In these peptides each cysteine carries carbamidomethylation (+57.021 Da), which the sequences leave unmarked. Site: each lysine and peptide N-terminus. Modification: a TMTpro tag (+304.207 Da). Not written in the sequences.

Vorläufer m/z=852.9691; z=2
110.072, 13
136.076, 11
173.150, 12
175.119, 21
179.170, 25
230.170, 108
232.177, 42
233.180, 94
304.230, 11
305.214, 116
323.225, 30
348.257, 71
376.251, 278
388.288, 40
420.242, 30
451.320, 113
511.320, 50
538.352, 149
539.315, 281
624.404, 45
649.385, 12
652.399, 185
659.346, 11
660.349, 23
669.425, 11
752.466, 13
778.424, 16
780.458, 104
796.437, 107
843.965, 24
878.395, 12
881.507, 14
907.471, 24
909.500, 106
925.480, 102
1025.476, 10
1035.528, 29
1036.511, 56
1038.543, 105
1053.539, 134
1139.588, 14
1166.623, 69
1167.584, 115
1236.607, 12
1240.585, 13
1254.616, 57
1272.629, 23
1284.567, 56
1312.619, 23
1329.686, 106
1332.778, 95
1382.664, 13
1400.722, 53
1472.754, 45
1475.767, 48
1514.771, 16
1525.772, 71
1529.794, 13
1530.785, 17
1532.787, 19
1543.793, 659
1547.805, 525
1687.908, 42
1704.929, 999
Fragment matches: 136.08 [imm(Y)], 305.21 [intact tag], 348.26 [a1], 376.25 [b1], 451.32 [y1], 511.32 [a2], 538.35 [y2], 539.32 [b2], 624.40 [a3], 649.39 [y3-H2O], 652.40 [b3], 752.47 [a4], 778.42 [y4-H2O], 780.46 [b4], 796.44 [y4], 843.97 [parent-H2O 2+], 881.51 [a5], 907.47 [y5-H2O], 909.50 [b5], 925.48 [y5], 1035.53 [y6-H2O], 1036.51 [y6-NH3], 1038.54 [b6], 1053.54 [y6], 1139.59 [a7], 1166.62 [y7], 1167.58 [b7], 1236.61 [b8-H2O], 1254.62 [b8], 1329.69 [y8], 1704.93 [parent]
Possible identities:
1. AYIQEEESK (high, 99%)
Molecular formula: C63[13C]14H123N13[15N]4O25
Mass error: +0.5 ppm
Explained intensity: 61%
Bonds covered: 8 of 8
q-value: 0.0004
Taxon: Python bivittatus
Observed mass: 1703.924 Da
Order taken from the database: none

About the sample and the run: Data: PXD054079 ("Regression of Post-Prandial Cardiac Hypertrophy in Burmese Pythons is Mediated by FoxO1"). The specimen is from Python bivittatus. The sample: material: heart ventricle tissue; mixed: pooled feeding timepoints (TMT multiplex). Proteins were subjected to digestion with trypsin. Spectrometer: Q Exactive HF-X. Fragment m/z values are singly charged equivalents where a charge could be assigned, and as recorded otherwise.